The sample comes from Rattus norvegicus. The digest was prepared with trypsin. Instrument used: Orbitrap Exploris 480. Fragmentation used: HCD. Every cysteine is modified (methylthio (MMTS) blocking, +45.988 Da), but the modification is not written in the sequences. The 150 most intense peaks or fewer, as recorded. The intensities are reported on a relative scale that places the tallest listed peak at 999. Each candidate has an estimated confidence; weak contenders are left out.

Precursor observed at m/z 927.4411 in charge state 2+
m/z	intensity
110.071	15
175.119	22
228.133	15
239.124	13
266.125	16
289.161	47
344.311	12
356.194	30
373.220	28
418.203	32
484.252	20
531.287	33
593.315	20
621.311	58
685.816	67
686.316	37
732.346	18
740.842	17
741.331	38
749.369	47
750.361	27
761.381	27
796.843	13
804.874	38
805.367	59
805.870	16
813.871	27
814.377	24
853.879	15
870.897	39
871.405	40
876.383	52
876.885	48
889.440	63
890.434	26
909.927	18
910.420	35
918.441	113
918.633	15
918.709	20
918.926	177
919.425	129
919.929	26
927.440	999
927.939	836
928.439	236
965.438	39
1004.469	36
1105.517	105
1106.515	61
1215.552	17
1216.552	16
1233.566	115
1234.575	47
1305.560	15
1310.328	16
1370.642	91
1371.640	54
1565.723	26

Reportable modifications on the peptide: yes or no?
Nope.

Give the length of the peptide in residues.
15 residues in total.

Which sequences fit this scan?
1. LNQQHQTDQTELENR [secure, 99%]

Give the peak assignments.
110.071	imm H
175.119	y1
228.133	b2
266.125	internal QH
289.161	y2
356.194	b3
418.203	y3
484.252	b4
531.287	y4
593.315	a5
621.311	b5
685.816	y11^2
686.316	y11^2 M+1
732.346	b6-17
740.842	y12-18^2
741.331	y12-17^2
749.369	b6
761.381	y6
804.874	y13-18^2
805.367	y13-17^2
805.870	y13-17^2 M+1
813.871	y13^2
814.377	y13^2 M+1
870.897	y14^2
871.405	y14^2 M+1
889.440	y7
918.441	parent-18^2
918.926	parent-17^2
919.425	parent-17^2 M+1
919.929	parent-17^2 M+2
927.440	parent^2
927.939	parent^2 M+1
928.439	parent^2 M+2
965.438	b8
1004.469	y8
1105.517	y9
1106.515	y9 M+1
1215.552	y10-18
1216.552	y10-18 M+1
1233.566	y10
1234.575	y10 M+1
1305.560	b11-18
1370.642	y11
1371.640	y11 M+1
1565.723	b13